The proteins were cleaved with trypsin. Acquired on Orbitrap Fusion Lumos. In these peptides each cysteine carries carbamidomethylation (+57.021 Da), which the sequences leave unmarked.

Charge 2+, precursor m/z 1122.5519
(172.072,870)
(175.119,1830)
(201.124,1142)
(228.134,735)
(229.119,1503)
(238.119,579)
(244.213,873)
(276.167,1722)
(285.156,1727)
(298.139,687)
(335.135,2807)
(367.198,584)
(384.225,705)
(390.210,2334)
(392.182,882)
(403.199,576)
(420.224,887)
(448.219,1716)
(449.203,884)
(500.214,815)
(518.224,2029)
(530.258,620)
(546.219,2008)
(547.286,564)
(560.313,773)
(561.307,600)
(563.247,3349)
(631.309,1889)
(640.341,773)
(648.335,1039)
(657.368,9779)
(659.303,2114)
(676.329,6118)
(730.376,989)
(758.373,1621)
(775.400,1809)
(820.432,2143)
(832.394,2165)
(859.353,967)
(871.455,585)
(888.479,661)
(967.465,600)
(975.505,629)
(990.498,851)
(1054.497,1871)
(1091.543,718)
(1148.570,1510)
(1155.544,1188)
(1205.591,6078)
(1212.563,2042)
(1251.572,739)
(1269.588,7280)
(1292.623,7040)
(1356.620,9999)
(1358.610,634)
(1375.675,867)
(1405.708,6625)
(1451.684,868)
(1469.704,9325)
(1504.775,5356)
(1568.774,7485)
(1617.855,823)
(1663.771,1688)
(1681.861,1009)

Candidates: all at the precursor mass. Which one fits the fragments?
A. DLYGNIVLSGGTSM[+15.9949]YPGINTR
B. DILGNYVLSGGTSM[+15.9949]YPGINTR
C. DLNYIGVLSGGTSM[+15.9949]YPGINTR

Answer: A (DLYGNIVLSGGTSM[+15.9949]YPGINTR). Matched b and y fragment ions: 23 for A, 19 for B and 19 for C.

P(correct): 0.99
Labelled peaks: 172.072: internal GN | 175.119: y1 | 201.124: a2 | 228.134: internal NI | 229.119: b2 | 276.167: y2 | 285.156: internal GNI | 335.135: internal YGN | 384.225: internal GNIV | 390.210: y3 | 392.182: b3 | 448.219: internal LYGN | 449.203: b4 | 546.219: b5-NH3 | 560.313: y5 | 563.247: b5 | 640.341: y6-NH3 | 648.335: a6 | 657.368: y6 | 659.303: b6-NH3 | 676.329: b6 | 758.373: b7-NH3 | 775.400: b7 | 820.432: y7 | 871.455: b8-NH3 | 888.479: b8 | 967.465: y8 | 975.505: b9 | 990.498: y9-CH4SO | 1054.497: y9 | 1091.543: y10-CH4SO | 1148.570: y11-CH4SO | 1155.544: y10 | 1205.591: y12-CH4SO | 1212.563: y11 | 1251.572: y12-H2O | 1269.588: y12 | 1292.623: y13-CH4SO | 1356.620: y13 | 1405.708: y14-CH4SO | 1451.684: y14-H2O | 1469.704: y14 | 1504.775: y15-CH4SO | 1568.774: y15 | 1617.855: y16-CH4SO | 1681.861: y16